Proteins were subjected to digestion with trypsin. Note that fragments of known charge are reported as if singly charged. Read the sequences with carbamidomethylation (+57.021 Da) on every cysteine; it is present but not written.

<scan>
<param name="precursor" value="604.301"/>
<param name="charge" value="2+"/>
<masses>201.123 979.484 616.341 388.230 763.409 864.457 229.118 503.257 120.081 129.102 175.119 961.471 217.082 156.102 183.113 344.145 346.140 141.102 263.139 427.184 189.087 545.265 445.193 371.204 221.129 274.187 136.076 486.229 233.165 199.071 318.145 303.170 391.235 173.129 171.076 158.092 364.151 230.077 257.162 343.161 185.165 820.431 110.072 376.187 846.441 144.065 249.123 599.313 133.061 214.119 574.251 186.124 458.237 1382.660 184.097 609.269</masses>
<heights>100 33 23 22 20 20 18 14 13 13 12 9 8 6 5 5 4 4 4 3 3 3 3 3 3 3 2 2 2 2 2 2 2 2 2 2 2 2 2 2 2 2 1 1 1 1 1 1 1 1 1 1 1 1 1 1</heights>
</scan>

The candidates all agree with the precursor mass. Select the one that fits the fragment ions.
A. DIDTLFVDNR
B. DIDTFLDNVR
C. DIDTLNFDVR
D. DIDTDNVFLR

Answer: B

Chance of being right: 0.99
Peak labels:
a2	201.123
y8	979.484
y5	616.341
y3	388.230
y6	763.409
y7	864.457
b2	229.118
y4	503.257
imm. F	120.081
y1	175.119
y8-H2O	961.471
int. DT	217.082
b3	344.145
int. DTF-H2O	346.140
b4-H2O	427.184
int. DT-CO	189.087
b4	445.193
y3-NH3	371.204
int. TF-CO	221.129
y2	274.187
y4-NH3	486.229
int. DT-H2O	199.071
y1-NH3	158.092
int. DTF	364.151
int. DN	230.077
y2-NH3	257.162
int. LDN	343.161
int. FLD	376.187
y7-H2O	846.441
int. TF	249.123
y5-NH3	599.313
int. NV	214.119
b5-H2O	574.251
int. NV-CO	186.124